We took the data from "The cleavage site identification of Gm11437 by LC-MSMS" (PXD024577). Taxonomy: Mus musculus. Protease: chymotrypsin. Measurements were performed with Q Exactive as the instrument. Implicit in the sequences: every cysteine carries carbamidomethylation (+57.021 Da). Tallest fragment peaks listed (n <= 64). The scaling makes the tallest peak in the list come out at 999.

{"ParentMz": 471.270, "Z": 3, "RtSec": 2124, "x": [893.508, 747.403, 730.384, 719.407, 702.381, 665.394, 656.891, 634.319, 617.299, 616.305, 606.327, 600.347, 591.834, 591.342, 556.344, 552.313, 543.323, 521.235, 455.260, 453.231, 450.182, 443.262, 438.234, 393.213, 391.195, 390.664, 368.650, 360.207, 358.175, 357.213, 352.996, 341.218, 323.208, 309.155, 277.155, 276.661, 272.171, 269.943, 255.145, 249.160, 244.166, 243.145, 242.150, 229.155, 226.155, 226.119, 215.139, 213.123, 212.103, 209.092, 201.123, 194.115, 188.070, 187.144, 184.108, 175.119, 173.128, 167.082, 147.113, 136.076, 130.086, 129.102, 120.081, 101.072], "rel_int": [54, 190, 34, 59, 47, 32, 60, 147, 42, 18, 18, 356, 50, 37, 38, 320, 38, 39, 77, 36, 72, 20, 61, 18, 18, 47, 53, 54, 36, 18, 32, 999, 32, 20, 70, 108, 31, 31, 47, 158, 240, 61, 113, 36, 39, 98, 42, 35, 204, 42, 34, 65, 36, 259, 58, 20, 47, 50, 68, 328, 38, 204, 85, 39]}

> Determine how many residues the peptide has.
Peptide length = 12 residues.

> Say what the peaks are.
m/z 147.113: y(1)+
m/z 244.166: y(2)+
m/z 341.218: y(3)+
m/z 455.260: y(4)+
m/z 552.313: y(5)+
m/z 276.661: y(5)++
m/z 665.394: y(6)+
m/z 893.508: y(8)+
m/z 277.155: b(2)+
m/z 391.195: b(3)+
m/z 634.319: b(5)+
m/z 747.403: b(6)+
m/z 129.102: y(1)-H2O+
m/z 130.086: y(1)-NH3+
m/z 226.155: y(2)-H2O+
m/z 323.208: y(3)-H2O+
m/z 438.234: y(4)-NH3+
m/z 616.305: b(5)-H2O+
m/z 617.299: b(5)-NH3+
m/z 730.384: b(6)-NH3+
m/z 249.160: a(2)+
m/z 606.327: a(5)+
m/z 719.407: a(6)+
m/z 184.108: int(PN-CO)
m/z 212.103: int(PN)
m/z 243.145: int(NK)
m/z 309.155: int(PNP)
m/z 357.213: int(KDL)
m/z 358.175: int(NKD)
m/z 521.235: int(YNKD)
m/z 136.076: Y immonium

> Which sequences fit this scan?
IYNKDLLPNPPK (prob. 99%)